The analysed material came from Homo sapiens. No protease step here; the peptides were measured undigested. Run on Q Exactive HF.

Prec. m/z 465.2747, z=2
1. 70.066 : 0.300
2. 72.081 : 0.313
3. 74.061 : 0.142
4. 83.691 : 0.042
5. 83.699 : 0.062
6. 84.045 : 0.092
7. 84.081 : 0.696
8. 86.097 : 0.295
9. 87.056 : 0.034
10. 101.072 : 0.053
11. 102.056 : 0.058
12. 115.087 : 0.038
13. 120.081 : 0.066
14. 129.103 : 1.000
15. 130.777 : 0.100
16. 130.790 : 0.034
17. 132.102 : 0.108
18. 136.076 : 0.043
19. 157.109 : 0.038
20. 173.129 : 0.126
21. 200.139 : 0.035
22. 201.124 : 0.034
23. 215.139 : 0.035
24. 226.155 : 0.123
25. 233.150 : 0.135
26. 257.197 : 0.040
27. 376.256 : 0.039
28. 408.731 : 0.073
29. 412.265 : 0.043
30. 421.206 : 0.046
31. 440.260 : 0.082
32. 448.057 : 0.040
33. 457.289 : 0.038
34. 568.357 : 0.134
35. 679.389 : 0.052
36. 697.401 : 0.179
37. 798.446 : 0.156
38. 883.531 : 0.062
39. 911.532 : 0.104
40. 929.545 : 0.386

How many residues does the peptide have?
Number of residues: 8.

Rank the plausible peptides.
{"RPSVKETL": "very strong"}

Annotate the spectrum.
84.081 K-NH3 immonium, 929.545 precursor, 72.081 V immonium, 70.066 P immonium, 86.097 L/I immonium, 697.401 b(6), 798.446 b(7), 74.061 T immonium, 233.150 y(2), 568.357 b(5), 132.102 y(1), 84.045 E-H2O immonium, 440.260 b(4), 102.056 E immonium, 679.389 b(6)-H2O, 412.265 a(4), 215.139 y(2)-H2O

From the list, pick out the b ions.
b4, b5, b6 and b7.

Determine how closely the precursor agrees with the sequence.
Calc. m/z 465.2744, error +0.7 ppm.

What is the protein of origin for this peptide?
Mis18-binding protein 1 (MIS18BP1, Q6P0N0), residues 836 to 843.

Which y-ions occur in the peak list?
y1 and y2.